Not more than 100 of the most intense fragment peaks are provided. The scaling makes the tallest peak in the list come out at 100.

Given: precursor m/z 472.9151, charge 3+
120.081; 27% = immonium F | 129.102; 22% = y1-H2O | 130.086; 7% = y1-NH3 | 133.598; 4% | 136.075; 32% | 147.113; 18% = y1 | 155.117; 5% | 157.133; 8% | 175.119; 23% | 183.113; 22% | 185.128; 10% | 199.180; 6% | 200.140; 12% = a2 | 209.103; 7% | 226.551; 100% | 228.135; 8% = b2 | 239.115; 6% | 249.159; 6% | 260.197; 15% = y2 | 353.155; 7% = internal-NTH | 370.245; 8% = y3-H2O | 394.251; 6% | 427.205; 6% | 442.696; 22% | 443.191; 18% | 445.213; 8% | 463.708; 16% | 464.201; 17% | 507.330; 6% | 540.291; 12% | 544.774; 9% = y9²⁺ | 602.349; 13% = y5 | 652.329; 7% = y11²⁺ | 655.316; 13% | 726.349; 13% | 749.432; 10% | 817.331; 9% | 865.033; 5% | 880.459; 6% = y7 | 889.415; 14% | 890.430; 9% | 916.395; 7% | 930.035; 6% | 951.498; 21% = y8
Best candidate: INTHAMFDVQIK (confident)
Molecular formula: C63H101N17O18S
Monoisotopic mass: 1415.7231 Da
Precursor mass error: +0.2 ppm
Bond coverage: 8 of 11
Observed mass: 1415.723 Da
Stretches of unproven order: M6-F7, D8-Q10
Likely also present: QVALLYADLHDR/3 at m/z 471.92, with y1 175.119, y3 427.205, y4 540.291, y5 655.316, y6 726.349, y7 889.415

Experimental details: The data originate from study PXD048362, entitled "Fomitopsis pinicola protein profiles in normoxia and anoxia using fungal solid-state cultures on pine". The sample is from Fomitopsis pinicola. Cleaved with trypsin. The experiment used Orbitrap Exploris 480 as its mass spectrometer.